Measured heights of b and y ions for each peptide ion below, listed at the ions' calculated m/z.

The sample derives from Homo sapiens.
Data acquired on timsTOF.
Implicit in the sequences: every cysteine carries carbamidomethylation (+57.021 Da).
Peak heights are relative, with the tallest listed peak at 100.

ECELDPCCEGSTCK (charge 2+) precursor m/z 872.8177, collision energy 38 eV
BEGIN PEAKS
290.081 / 60 = b2
408.191 / 41 = y3
419.123 / 30 = b3
495.223 / 18 = y4
532.207 / 34 = b4
552.245 / 37 = y5
647.234 / 100 = b5
681.287 / 45 = y6
841.318 / 56 = y7
904.318 / 27 = b7
1001.349 / 16 = y8
1064.348 / 24 = b8
1098.401 / 53 = y9
1213.428 / 36 = y10
1250.412 / 22 = b10
1326.512 / 27 = y11
END PEAKS

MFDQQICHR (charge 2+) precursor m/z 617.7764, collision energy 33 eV
BEGIN PEAKS
279.116 / 33 = b2
312.178 / 34 = y2
394.143 / 31 = b3
472.209 / 46 = y3
522.202 / 16 = b4
585.293 / 37 = y4
650.260 / 19 = b5
713.351 / 58 = y5
763.344 / 25 = b6
841.410 / 30 = y6
956.437 / 100 = y7
1060.434 / 23 = b8
1103.505 / 22 = y8
END PEAKS

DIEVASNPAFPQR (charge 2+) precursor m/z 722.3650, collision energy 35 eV
BEGIN PEAKS
229.118 / 50 = b2
303.178 / 24 = y2
358.161 / 100 = b3
400.230 / 90 = y3
457.229 / 68 = b4
528.266 / 79 = b5
547.299 / 61 = y4
615.298 / 38 = b6
618.336 / 29 = y5
715.389 / 48 = y6
729.341 / 20 = b7
826.394 / 23 = b8
829.432 / 37 = y7
916.464 / 36 = y8
987.501 / 40 = y9
1044.500 / 29 = b10
1086.569 / 30 = y10
1215.612 / 44 = y11
END PEAKS

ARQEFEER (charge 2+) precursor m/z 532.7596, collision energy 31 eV
BEGIN PEAKS
228.146 / 34 = b2
304.162 / 14 = y2
356.204 / 18 = b3
433.204 / 27 = y3
485.247 / 45 = b4
580.273 / 100 = y4
632.315 / 32 = b5
709.315 / 8 = y5
761.358 / 74 = b6
837.374 / 26 = y6
890.400 / 15 = b7
END PEAKS

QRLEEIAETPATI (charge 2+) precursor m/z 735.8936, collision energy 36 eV
BEGIN PEAKS
233.150 / 43 = y2
398.251 / 12 = b3
401.239 / 54 = y4
502.287 / 52 = y5
527.294 / 8 = b4
631.330 / 9 = y6
656.336 / 32 = b5
702.367 / 31 = y7
769.420 / 24 = b6
815.451 / 9 = y8
840.457 / 26 = b7
969.500 / 12 = b8
1070.548 / 100 = b9
1073.536 / 19 = y10
1238.638 / 28 = b11
1339.685 / 8 = b12
END PEAKS

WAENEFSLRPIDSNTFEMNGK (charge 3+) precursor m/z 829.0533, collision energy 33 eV
BEGIN PEAKS
258.124 / 39 = b2
387.166 / 37 = b3
449.218 / 51 = y4
501.209 / 43 = b4
567.272 / 100 = b9^2
571.743 / 66 = y10^2
630.252 / 48 = b5
676.811 / 61 = y12^2
725.329 / 37 = y6
754.862 / 64 = y13^2
777.320 / 52 = b6
830.392 / 90 = b14^2
854.920 / 31 = y15^2
864.352 / 49 = b7
928.454 / 71 = y16^2
940.419 / 35 = y8
992.975 / 55 = y17^2
1049.997 / 45 = y18^2
1084.491 / 41 = b18^2
1114.518 / 58 = y19^2
1142.478 / 23 = y10
1150.037 / 50 = y20^2
1352.615 / 35 = y12
END PEAKS

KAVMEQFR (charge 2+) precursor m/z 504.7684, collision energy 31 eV
BEGIN PEAKS
299.208 / 37 = b3
322.187 / 27 = y2
430.248 / 21 = b4
450.246 / 30 = y3
579.289 / 56 = y4
710.329 / 100 = y5
809.397 / 41 = y6
880.435 / 81 = y7
END PEAKS

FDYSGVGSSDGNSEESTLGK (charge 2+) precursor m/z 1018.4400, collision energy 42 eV
BEGIN PEAKS
426.166 / 35 = b3
505.298 / 16 = y5
513.198 / 43 = b4
570.219 / 38 = b5
634.341 / 20 = y6
669.288 / 62 = b6
726.309 / 100 = b7
763.383 / 21 = y7
813.341 / 48 = b8
850.415 / 42 = y8
900.373 / 25 = b9
964.458 / 19 = y9
1015.400 / 24 = b10
1021.480 / 45 = y10
1072.422 / 30 = b11
1136.507 / 19 = y11
1223.539 / 20 = y12
1273.497 / 17 = b13
1310.571 / 27 = y13
1367.592 / 23 = y14
1466.661 / 40 = y15
1523.682 / 19 = y16
1610.714 / 26 = y17
END PEAKS

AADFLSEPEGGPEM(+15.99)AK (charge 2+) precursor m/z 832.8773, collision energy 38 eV
BEGIN PEAKS
405.177 / 100 = b4
518.261 / 82 = b5
605.293 / 85 = b6
734.336 / 51 = b7
831.388 / 90 = b8
834.366 / 67 = y8
931.419 / 59 = y9
1060.462 / 58 = y10
1260.578 / 36 = y12
END PEAKS

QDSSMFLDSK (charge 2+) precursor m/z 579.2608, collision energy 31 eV
BEGIN PEAKS
234.145 / 64 = y2
244.093 / 56 = b2
349.172 / 99 = y3
462.256 / 88 = y4
609.324 / 100 = y5
740.365 / 81 = y6
827.397 / 59 = y7
914.429 / 46 = y8
1029.456 / 43 = y9
END PEAKS

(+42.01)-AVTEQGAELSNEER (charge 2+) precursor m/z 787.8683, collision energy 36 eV
BEGIN PEAKS
213.123 / 100 = b2
304.162 / 38 = y2
314.171 / 65 = b3
433.204 / 29 = y3
443.214 / 56 = b4
547.247 / 64 = y4
571.272 / 38 = b5
628.294 / 48 = b6
634.279 / 83 = y5
699.331 / 41 = b7
747.363 / 28 = y6
828.373 / 41 = b8
876.406 / 57 = y7
941.457 / 53 = b9
947.443 / 29 = y8
1004.464 / 35 = y9
1132.523 / 65 = y10
1261.566 / 38 = y11
1362.613 / 39 = y12
END PEAKS